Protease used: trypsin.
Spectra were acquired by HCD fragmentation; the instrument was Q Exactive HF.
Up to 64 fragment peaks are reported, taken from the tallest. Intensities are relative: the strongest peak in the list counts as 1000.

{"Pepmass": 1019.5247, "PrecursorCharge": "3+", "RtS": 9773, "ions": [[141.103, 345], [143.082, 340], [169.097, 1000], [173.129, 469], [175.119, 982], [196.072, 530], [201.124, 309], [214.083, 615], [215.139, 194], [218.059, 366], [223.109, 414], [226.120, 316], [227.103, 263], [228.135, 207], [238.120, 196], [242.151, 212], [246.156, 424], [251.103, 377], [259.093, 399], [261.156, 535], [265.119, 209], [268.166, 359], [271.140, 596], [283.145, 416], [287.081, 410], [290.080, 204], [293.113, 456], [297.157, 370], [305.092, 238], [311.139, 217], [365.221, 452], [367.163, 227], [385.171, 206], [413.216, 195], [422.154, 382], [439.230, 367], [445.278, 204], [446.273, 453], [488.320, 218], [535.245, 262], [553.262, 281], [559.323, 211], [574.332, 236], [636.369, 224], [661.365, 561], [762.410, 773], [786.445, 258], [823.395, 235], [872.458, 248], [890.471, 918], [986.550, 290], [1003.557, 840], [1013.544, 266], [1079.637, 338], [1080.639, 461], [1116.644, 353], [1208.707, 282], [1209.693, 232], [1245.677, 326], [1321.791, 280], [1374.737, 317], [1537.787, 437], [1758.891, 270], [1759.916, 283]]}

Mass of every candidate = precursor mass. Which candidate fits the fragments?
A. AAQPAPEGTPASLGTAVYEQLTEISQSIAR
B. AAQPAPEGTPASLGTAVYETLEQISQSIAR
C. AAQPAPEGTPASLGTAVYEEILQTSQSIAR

AAQPAPEGTPASLGTAVYEEILQTSQSIAR (C).

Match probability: 99%
Annotated peaks: 175.119 is y1; 246.156 is y2; 446.273 is y4; 574.332 is y5; 661.365 is y6; 762.410 is y7; 890.471 is y8; 1003.557 is y9; 1116.644 is y10; 1245.677 is y11; 1537.787 is y13; 143.082 is b2; 271.140 is b3; 439.230 is b5; 823.395 is b9; 872.458 is y8-H2O; 297.157 is int AQP; 385.171 is int PEGT; 422.154 is int YEE; 553.262 is int PAPEGT